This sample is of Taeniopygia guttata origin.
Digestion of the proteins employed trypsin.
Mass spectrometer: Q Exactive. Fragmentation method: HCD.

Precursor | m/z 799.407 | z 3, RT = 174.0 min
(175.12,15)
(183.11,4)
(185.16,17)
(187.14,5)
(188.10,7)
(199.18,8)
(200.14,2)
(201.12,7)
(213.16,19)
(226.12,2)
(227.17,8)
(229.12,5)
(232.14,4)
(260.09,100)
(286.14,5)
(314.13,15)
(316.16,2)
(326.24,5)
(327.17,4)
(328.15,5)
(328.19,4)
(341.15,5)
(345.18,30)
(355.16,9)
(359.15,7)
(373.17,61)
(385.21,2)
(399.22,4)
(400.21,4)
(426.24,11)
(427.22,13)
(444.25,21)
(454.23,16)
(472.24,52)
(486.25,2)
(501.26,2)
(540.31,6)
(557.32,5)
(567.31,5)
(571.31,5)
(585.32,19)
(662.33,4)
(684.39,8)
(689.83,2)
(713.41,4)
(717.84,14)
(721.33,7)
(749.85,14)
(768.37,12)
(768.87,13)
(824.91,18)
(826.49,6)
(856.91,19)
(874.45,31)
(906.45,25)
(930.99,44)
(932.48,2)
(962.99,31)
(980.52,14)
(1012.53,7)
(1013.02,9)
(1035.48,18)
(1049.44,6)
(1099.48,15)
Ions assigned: 175.12 [y1] | 1099.48 [y10] | 721.33 [y12^2+] | 749.85 [y13^2+] | 856.91 [y15^2+] | 906.45 [y16^2+] | 962.99 [y17^2+] | 260.09 [b3] | 373.17 [b4] | 472.24 [b5] | 585.32 [b6] | 684.39 [b7] | 1035.48 [y10-CH4SO] | 717.84 [y13-CH4SO^2+] | 824.91 [y15-CH4SO^2+] | 874.45 [y16-CH4SO^2+] | 930.99 [y17-CH4SO^2+] | 355.16 [b4-H2O] | 454.23 [b5-H2O] | 567.31 [b6-H2O] | 345.18 [a4] | 444.25 [a5] | 185.16 [internal-LV-CO] | 201.12 [internal-DL-CO] | 213.16 [internal-LV] | 229.12 [internal-DL] | 286.14 [internal-GDL] | 326.24 [internal-LVI] | 328.19 [internal-DLV] | 385.21 [internal-GDLV] | 400.21 [internal-GWR] | 501.26 [internal-TGWR]
Candidate: SGDLVIVLTGWRPGSGYTNTM[Oxidation]R
Confidence: highly likely, 90%
Monoisotopic mass: 2395.1954 Da; Share of listed intensity explained: 76%; Cleavages seen: 9 of 21; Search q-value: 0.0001; Organism: Taeniopygia guttata